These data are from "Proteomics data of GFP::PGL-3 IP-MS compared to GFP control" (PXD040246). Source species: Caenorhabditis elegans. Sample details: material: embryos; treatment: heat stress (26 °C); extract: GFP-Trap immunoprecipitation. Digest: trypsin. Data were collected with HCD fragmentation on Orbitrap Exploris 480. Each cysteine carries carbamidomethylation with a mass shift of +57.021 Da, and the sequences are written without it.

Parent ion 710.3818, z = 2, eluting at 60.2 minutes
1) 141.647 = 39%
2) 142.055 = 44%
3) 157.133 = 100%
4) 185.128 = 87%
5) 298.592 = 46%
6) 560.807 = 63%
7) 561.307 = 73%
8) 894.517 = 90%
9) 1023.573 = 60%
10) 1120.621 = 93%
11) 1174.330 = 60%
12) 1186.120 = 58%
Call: LADPEALTAFMLK 90%
Precursor mass error: +0.8 ppm | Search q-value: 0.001 | Observed mass: 1418.749 Da
Marked peaks:
a2	157.133
b2	185.128
y10^2+	560.807
y10^2+ isotope	561.307
y8	894.517
y9	1023.573
y10	1120.621